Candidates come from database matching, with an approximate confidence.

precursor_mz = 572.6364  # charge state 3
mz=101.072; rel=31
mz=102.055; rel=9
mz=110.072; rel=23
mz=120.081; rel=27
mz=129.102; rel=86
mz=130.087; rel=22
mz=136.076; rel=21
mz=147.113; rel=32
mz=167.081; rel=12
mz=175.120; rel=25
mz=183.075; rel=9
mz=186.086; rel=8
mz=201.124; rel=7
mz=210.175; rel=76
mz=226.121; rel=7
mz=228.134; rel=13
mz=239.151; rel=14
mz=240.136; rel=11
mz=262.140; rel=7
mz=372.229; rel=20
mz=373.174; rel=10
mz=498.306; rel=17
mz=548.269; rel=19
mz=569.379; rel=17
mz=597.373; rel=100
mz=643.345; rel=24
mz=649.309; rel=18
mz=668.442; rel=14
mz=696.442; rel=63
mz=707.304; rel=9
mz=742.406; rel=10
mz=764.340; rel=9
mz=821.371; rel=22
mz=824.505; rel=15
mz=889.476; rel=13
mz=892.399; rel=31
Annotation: y1 at 147.113, y2 at 262.140, y5 at 548.269, y6 at 649.309, y7 at 764.340, y8 at 821.371, y9 at 892.399, b4 at 498.306, b5 at 597.373, b6 at 696.442, b7 at 824.505, y1-H2O at 129.102, y1-NH3 at 130.087, y3-NH3 at 373.174, b2-NH3 at 239.151, b2-NH3++ at 120.081, a5 at 569.379, a6 at 668.442, int VQ at 228.134, Q immonium at 101.072, E immonium at 102.055
First choice: VRELVVQAGN[+0.9840]TGTQDK
Posterior probability: 98%
Mods: deamidation on N10; Precursor mass error: +1.4 ppm; Cleavages seen: 10 of 15; Taxon: Bacillus subtilis; Precursor neutral mass: 1714.887 Da

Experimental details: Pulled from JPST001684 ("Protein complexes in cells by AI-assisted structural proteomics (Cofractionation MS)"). Organism(s): Bacillus subtilis subsp. subtilis str. 168. B. subtilis 168 cells crosslinked in cell with DSSO or untreated, lysed, native size-exclusion co-fractionation, trypsin digestion, C18 cleanup; label-free LC-MS/MS on Q Exactive HF with Ultimate 3000, 90 min gradient; MaxQuant peak lists. Sample details: strain: 168. Peptides were generated by digestion with trypsin.